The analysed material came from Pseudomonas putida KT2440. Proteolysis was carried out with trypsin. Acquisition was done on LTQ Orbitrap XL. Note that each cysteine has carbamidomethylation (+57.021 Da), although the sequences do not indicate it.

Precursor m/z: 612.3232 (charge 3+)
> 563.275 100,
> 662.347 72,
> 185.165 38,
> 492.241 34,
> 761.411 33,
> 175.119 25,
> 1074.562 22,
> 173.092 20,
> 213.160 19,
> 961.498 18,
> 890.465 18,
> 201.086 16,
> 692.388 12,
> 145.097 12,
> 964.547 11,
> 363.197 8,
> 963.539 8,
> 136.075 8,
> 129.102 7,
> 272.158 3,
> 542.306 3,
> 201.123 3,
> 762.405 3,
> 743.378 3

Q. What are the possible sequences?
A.
  LVFDNATLAEVVAETSR 99%

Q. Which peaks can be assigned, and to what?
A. 563.275 = y5; 662.347 = y6; 185.165 = a2; 492.241 = y4; 761.411 = y7; 175.119 = y1; 1074.562 = b10; 173.092 = int(AT); 213.160 = b2; 961.498 = y9; 890.465 = y8; 201.086 = int(AE); 145.097 = int(AT-CO); 363.197 = y3; 743.378 = b7-H2O

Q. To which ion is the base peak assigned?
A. Identity of m/z 563.275: y5 - the last 5 residues (AETSR), charge 1+.

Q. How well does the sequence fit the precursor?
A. theoretical_mz=612.3230; error=+0.3 ppm.